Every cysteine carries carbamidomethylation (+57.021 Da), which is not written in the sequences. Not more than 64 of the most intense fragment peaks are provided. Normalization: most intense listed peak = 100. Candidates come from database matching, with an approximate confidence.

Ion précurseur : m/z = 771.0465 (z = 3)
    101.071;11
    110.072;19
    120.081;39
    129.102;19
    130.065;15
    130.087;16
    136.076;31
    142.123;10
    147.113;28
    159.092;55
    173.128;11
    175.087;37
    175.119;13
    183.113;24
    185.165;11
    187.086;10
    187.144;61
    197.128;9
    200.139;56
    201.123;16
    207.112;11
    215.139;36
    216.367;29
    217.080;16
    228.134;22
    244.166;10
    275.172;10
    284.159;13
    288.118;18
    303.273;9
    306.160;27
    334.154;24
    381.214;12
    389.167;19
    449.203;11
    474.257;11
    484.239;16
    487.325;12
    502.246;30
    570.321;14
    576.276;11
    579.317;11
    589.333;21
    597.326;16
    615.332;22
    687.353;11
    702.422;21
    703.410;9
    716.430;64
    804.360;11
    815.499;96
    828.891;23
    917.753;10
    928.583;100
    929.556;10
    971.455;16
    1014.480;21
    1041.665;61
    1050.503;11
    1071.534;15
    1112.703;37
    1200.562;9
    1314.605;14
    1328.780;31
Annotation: 147.113 [y1+], 275.172 [y2+], 589.333 [y5+], 702.422 [y6+], 815.499 [y7+], 929.556 [y8+], 687.353 [y12++], 129.102 [y1-H2O+], 130.087 [y1-NH3+], 207.112 [a2+], 101.071 [immonium Q], 136.076 [immonium Y]
Likeliest peptide: YAPSYTPSAPMDTNLLSNIQK
Conf.: probable, 90%
Could also be: n/a
Modified residues: none; Formula: C102H159N25O34S; Error: -1.1 ppm; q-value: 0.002; Source protein: Vacuolar protein sorting-associated protein 51 homolog (VPS51, Q9UID3); Location: 660-680; Order not shown by the fragments: Y1-A9, P10-T13, S17-I19
Likely co-fragmented peptide: ITSEALLVTQQLVK, 2+, precursor 771.96. Ions: 215.139 [b2+], 487.325 [y4+], 615.332 [b6+], 716.430 [y6+], 928.583 [y8+], 1041.665 [y9+], 1112.703 [y10+], 1328.780 [y12+]

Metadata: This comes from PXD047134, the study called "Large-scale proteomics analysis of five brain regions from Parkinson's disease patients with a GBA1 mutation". Derived from Homo sapiens. Recorded for this sample: material: brain tissue; clinical group: control. The digestion used trypsin. Mass spectrometer: Q Exactive HF. Fragmentation method: HCD.